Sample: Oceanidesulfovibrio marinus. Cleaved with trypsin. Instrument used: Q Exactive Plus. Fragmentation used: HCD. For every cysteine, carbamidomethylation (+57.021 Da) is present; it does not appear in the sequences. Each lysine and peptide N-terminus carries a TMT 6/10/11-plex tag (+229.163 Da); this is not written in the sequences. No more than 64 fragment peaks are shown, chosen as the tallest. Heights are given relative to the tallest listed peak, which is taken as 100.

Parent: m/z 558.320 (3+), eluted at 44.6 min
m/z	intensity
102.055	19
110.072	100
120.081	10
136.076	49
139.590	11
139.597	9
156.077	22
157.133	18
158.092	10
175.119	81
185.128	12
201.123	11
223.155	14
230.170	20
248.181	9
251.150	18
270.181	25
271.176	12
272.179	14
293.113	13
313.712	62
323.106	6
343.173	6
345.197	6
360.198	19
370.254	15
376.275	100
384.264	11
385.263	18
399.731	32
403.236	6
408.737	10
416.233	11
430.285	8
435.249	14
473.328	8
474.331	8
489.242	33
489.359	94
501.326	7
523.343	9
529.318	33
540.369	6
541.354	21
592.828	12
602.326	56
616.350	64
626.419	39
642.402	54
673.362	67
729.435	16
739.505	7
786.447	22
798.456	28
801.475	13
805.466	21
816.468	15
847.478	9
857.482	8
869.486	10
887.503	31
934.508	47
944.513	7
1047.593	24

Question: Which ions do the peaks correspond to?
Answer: 175.119 -> y1 +R | 360.198 -> y3 +NA | 489.242 -> y4 +E | 602.326 -> y5 +I | 673.362 -> y6 +A | 786.447 -> y7 +L | 857.482 -> y8 +A | 944.513 -> y9 +S | 501.326 -> b3 +AIS | 616.350 -> b4 +D | 729.435 -> b5 +I | 816.468 -> b6 +S | 887.503 -> b7 +A | 158.092 -> y1-NH3 | 343.173 -> y3-NH3 | 798.456 -> b6-H2O | 869.486 -> b7-H2O | 473.328 -> a3 | 102.055 -> E immonium | 230.170 -> whole tag

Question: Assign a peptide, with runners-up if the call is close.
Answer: AISDISALAIENAR (0.99)

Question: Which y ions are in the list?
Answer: y1, y3, y4, y5, y6, y7, y8 and y9.

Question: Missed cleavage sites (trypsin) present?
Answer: No missed sites.